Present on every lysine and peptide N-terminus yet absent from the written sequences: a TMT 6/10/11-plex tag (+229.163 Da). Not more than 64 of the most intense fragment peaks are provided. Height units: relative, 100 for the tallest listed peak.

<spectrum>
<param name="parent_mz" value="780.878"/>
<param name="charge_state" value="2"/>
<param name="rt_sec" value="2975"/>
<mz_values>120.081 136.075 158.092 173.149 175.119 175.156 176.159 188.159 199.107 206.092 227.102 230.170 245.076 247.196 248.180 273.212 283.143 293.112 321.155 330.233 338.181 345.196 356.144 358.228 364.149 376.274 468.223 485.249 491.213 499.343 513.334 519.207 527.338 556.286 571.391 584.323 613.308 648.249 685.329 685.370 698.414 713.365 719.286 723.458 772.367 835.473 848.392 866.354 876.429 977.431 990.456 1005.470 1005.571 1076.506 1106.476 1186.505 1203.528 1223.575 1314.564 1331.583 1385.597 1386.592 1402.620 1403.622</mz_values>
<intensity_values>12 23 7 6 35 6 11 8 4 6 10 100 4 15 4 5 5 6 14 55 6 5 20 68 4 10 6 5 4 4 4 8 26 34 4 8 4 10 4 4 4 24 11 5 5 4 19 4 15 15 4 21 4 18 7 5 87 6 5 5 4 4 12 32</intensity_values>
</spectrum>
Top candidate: QPEEYEAFYR 0.99
Modified residues: only the fixed ones | Formula: C69[13C]4H102N15[15N]O22 | Calculated mass: 1559.7459 Da | Cleavages seen: 9 of 9 | Protein's organism: Drosophila melanogaster | Observed mass: 1559.741 Da
What each peak is: 230.170 intact tag; 1203.528 y9+; 358.228 b1+; 330.233 a1+; 175.119 y1+; 556.286 y4+; 713.365 b4+; 136.075 immonium Y; 1005.470 b6+; 356.144 PEE internal; 848.392 y6+; 1076.506 b7+; 977.431 y7+; 876.429 b5+; 321.155 y2-NH3+; 120.081 immonium F; 719.286 PEEYEA internal; 227.102 PE internal; 648.249 PEEYE internal; 584.323 b3+; 519.207 PEEY internal; 1106.476 y8+; 158.092 y1-NH3+; 338.181 y2+; 468.223 y3-NH3+; 293.112 EY internal; 1223.575 b8+; 485.249 y3+; 1186.505 y9-NH3+; 772.367 precursor-NH3++; 364.149 YEA internal; 685.370 a4+; 685.329 y5+; 199.107 PE-CO internal

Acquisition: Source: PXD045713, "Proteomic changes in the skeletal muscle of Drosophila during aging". The sample was taken from Drosophila melanogaster. The sample: run type: fraction series; strain: w1118; material: thorax (skeletal muscle), male; mixed conditions: age 1 week and 8 weeks; fraction: 4. Protease: trypsin. Which instrument and fragmentation? Orbitrap Fusion and HCD.